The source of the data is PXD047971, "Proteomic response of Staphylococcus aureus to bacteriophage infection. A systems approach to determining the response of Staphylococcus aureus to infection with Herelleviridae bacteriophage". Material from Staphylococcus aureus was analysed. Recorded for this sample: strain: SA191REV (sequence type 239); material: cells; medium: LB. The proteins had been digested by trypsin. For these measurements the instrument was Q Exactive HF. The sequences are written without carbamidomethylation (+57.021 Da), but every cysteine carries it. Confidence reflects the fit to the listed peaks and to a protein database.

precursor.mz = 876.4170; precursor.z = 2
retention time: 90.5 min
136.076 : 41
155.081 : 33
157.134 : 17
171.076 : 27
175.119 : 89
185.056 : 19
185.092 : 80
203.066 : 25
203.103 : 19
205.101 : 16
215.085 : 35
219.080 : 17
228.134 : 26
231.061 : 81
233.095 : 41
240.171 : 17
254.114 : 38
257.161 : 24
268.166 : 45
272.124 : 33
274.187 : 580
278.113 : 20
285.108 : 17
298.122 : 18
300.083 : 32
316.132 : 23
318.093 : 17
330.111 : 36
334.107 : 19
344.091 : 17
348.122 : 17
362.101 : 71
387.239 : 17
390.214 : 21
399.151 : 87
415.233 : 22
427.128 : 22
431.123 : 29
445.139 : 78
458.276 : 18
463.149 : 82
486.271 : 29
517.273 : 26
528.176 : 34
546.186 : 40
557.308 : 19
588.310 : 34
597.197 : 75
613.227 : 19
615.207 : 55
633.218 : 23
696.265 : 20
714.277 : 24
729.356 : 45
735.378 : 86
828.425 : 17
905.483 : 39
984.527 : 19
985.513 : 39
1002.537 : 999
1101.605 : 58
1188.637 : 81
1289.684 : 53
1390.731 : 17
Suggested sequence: DDMTTSVPGIFAAGDVR
Probability: 99%
PTMs: none
Theoretical neutral mass: 1750.8196 Da
Species: Staphylococcus aureus
Stretches of unproven order: G9-I10, A13-D15
Assignments: 155.081: int. PG, 175.119: y1, 185.092: int. TT-H2O, 203.066: a2, 203.103: int. TT, 205.101: int. MT-CO, 215.085: int. MT-H2O, 231.061: b2, 233.095: int. MT, 257.161: y2-NH3, 268.166: int. PGI, 272.124: int. GDV, 274.187: y2, 330.111: int. DMT-H2O, 334.107: a3, 344.091: b3-H2O, 348.122: int. DMT, 362.101: b3, 415.233: int. PGIF, 445.139: b4-H2O, 463.149: b4, 486.271: int. PGIFA, 517.273: y5, 546.186: b5-H2O, 557.308: int. PGIFAA, 588.310: y6, 633.218: b6-H2O, 735.378: y7, 905.483: y9, 984.527: y10-H2O, 985.513: y10-NH3, 1002.537: y10, 1101.605: y11, 1188.637: y12, 1289.684: y13, 1390.731: y14